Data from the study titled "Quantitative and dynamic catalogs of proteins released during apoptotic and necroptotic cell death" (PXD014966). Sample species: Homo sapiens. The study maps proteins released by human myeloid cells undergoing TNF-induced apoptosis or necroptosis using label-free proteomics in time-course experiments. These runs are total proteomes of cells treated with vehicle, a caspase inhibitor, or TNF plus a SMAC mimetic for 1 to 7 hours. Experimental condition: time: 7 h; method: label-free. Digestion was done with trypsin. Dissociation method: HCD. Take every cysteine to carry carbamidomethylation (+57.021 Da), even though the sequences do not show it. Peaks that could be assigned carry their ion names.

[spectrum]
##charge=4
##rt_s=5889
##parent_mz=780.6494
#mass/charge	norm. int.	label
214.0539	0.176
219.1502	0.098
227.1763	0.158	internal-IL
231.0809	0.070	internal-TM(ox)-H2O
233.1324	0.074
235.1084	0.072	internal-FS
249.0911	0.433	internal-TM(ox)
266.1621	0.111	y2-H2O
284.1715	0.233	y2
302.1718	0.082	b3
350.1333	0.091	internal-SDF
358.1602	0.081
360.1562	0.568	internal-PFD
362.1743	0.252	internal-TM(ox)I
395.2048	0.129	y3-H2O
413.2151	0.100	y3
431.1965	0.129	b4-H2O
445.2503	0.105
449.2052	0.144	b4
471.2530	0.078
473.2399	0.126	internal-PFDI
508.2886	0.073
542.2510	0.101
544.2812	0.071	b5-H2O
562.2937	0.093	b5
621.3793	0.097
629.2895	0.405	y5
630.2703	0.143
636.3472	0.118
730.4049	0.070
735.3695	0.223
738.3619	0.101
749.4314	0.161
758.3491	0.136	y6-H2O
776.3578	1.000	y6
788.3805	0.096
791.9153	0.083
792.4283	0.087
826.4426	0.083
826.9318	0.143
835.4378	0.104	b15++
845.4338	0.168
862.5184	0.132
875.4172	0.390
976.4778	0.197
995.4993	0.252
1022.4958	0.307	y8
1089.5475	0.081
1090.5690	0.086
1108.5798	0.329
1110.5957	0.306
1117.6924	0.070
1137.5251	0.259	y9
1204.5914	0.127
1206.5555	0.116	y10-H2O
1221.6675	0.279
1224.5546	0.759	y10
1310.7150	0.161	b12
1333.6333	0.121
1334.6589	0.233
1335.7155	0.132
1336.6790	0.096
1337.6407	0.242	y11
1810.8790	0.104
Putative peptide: TVTM(ox)ILSAVHIQPFDIISDFVFSEEHK
Confidence in the match: secure
Formula: C143H219N33O43S | Monoisotopic mass: 3118.5685 Da | Error: -0.0 ppm | Cleavages seen: 13 of 26 | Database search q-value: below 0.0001 | Protein: Lysosome-associated membrane glycoprotein 5 (LAMP5, Q9UJQ1) | Residues: 198-224 | Order not shown by the fragments: T1-T3, L6-Q12, P13-D15, F20-V21, S23-E24, H26-K27